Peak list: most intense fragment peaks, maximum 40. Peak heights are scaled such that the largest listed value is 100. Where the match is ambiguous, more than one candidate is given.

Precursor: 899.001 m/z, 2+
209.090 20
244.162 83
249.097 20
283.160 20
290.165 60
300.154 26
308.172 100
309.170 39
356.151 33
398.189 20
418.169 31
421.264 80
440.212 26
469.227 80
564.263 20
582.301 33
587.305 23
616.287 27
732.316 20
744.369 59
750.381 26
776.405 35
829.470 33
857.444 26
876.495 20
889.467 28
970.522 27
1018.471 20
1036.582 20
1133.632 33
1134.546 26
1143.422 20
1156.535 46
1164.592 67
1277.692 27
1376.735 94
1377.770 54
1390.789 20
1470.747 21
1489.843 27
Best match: HGIIPEEIFQLLYPK 50% / HGIIPEELFQILYPK 50%
Interpreted peaks under the best match: b3 308.172, y11 1376.735, y2 244.162, internal IPEE 469.227, b10 1164.592, b3-18 290.165, b7 776.405, y9-17 1133.632, b8 889.467, y12 1489.843, b11 1277.692, b12 1390.789

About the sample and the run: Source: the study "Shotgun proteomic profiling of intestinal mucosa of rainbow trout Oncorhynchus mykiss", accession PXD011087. Taxon: Oncorhynchus mykiss. Digestion was done with trypsin. Instrument: TripleTOF 5600.